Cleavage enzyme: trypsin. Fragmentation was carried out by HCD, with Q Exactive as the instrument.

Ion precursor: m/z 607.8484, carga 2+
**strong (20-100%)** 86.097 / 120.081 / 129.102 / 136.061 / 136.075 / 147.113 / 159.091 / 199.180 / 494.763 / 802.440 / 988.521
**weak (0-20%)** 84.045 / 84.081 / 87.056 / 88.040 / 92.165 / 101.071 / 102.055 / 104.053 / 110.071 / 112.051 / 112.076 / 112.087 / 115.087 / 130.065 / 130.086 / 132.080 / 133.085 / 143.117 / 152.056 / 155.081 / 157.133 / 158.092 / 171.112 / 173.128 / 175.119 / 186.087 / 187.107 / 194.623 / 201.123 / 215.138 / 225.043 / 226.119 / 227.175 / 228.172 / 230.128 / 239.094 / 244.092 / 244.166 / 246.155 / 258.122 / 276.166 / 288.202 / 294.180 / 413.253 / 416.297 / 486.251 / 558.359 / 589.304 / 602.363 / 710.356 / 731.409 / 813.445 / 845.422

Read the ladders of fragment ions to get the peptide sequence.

Precursor neutral mass is 1213.682 Da (m/z 607.8484, charge state 2+).

y series, C-terminal residue first, counted from water plus a proton (19.018):
y1 147.113: +128.095 = K
y3 416.297: +269.184 = perhaps L/I + R (order unknown)
y 602.363: +186.066 = perhaps W, or A + D, or E + G (order unknown)
y 731.409: +129.046 = E
y 802.440: +71.031 = A
y 988.521: +186.081 = W
How far from the last y ion to MH+? 226.17 = perhaps L/I + L/I

The b series goes from the N-terminus, and its starting value is a proton (1.007):
b2 227.175: +226.168 = perhaps L/I + L/I
b3 413.253: +186.078 = W

From these steps alone: [226.168 Da]WAE[186.066 Da][269.184 Da]K.

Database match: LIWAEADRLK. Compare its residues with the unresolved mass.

LI weighs 226.168, for the gap of 226.168.
AD weighs 186.064, for the gap of 186.066.
RL weighs 269.185, for the gap of 269.184.
Whole peptide: calculated 1213.682 Da, measured 1213.682.

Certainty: firm
Peak assignments: y1 (147.113); y3 (416.297); y5 (602.363); y6 (731.409); y7 (802.440); y8 (988.521); y8^2+ (494.763); b2 (227.175); b3 (413.253); y1-H2O (129.102); y1-NH3 (130.086); y8-NH3^2+ (486.251); a2 (199.180); int WA-CO (230.128); int WA (258.122); imm. E-H2O (84.045); imm. K-NH3 (84.081); imm. L/I (86.097); imm. D (88.040); imm. E (102.055); imm. R-NH3 (112.087); imm. W (159.091)